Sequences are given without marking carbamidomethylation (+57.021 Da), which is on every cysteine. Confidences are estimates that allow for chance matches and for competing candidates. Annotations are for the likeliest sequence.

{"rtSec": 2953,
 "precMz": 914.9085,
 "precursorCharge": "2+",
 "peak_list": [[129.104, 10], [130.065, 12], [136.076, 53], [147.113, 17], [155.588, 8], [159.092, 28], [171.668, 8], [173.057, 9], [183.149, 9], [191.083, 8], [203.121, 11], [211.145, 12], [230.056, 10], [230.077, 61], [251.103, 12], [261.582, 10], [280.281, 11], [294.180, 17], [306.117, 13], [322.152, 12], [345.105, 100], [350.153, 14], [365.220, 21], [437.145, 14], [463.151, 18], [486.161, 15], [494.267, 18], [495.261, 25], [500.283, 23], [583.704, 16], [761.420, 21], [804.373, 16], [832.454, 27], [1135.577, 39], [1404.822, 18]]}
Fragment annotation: 129.104 [y1-18], 136.076 [imm. Y], 147.113 [y1], 159.092 [imm. W], 173.057 [b2], 183.149 [internal PL-28], 211.145 [internal PL], 230.077 [b3], 294.180 [y2], 345.105 [b4], 350.153 [internal YW], 365.220 [y3], 494.267 [y4], 761.420 [y7], 832.454 [y8], 1135.577 [y11]
Peptide call: DGGDYWTSDAGPLEAFK [99%]
Cleavages seen: 10 of 16 | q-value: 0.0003 | Order not shown by the fragments: D1-G2, Y5-W6, T7-D9, G11-L13

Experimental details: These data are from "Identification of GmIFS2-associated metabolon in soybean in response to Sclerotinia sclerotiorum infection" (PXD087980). This one is from Glycine max. Digestion: trypsin. Recorded on Q Exactive.